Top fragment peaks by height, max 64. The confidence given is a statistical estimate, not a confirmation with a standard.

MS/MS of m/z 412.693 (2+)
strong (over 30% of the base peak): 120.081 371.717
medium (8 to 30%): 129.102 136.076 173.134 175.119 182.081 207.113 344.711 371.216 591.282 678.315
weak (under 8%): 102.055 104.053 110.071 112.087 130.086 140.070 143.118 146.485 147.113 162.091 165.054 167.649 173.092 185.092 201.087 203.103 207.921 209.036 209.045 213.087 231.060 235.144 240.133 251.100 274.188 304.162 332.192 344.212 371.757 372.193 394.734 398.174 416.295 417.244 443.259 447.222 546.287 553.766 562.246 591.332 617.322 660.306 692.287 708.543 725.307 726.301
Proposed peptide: VYDDGQK
How sure: 90%
Other possibilities: none
PTMs: none
Molecular formula: C35H53N9O14
Share of listed intensity explained: 16%
Bonds covered: 5 of 6
Protein's organism: Homo sapiens
Observed mass: 823.371 Da
Matched peaks: y1 = 147.113; y3 = 332.192; y4 = 447.222; y5 = 562.246; y6 = 725.307; y1-H2O = 129.102; y1-NH3 = 130.086; a2 = 235.144; imm(Y) = 136.076

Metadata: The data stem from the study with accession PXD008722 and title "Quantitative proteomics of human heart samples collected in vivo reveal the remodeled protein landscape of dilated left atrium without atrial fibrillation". The sample was taken from Homo sapiens. The sample: material: right atrium biopsy; clinical group: mitral valve regurgitation; fraction: 5. The enzyme used for digestion was trypsin. The spectra come from Q Exactive, and fragmentation was by HCD.